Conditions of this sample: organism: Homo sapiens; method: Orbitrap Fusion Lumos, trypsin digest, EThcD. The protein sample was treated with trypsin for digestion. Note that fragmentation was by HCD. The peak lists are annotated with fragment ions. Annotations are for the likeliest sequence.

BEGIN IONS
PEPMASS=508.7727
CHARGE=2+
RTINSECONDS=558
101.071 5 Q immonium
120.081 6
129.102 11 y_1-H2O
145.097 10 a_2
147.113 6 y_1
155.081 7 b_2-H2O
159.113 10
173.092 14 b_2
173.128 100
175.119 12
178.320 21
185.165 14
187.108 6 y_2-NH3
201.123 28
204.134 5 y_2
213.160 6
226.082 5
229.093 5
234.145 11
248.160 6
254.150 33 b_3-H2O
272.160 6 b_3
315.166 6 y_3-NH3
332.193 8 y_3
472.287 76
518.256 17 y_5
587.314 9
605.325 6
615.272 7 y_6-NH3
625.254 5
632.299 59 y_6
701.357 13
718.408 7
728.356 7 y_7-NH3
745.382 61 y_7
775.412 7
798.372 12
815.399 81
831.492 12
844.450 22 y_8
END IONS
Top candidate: ATVINGEQGK
Probability correct: 99%
Molecular formula: C42H73N13O16; Intensity explained: 39%; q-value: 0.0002; Neutral mass: 1015.531 Da; Stretches of unproven order: A1-T2, G6-E7
Apparently also in the isolation window: TVNNDPTVR, charge 2, m/z 508.26; its peaks: y_1 175.119, b_2 201.123, y_4 472.287, y_5 587.314, y_6 701.357, y_7 815.399